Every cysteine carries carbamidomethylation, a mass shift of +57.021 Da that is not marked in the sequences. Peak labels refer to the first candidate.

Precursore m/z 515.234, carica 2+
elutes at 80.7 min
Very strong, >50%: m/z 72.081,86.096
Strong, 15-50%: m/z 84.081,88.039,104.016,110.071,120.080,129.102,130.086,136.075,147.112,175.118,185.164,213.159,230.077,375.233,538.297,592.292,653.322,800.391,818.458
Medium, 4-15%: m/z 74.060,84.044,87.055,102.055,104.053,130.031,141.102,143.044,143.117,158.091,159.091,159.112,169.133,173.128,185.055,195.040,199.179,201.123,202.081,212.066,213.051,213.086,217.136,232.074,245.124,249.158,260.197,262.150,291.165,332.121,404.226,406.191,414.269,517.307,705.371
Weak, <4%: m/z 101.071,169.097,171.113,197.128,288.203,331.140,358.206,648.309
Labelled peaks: 86.096 immonium L/I; 538.297 y4; 120.080 immonium F; 653.322 y5; 175.118 y1; 136.075 immonium Y; 230.077 b2; 88.039 a1; 375.233 y3; 800.391 y6; 262.150 y2; 213.051 b2-NH3; 202.081 a2; 201.123 LS internal; 245.124 y2-NH3; 87.055 immonium N; 173.128 LS-CO internal; 158.091 y1-NH3; 212.066 b2-H2O; 358.206 y3-NH3
Likeliest peptide: DNFDYLSR (prob. 99%)
Modifications: none
Elemental formula: C45H64N12O16
Calculated monoisotopic mass: 1028.4563 Da

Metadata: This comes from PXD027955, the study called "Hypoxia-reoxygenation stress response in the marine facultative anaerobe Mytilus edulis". Taxonomy: Mytilus edulis. Conditions of this sample: material: digestive gland mitochondria; extract: phosphoprotein enrichment; treatment: hypoxia-reoxygenation (10 min anoxia, 15 min reoxygenation). Proteolysis was carried out with trypsin. The measurements were made on Q Exactive.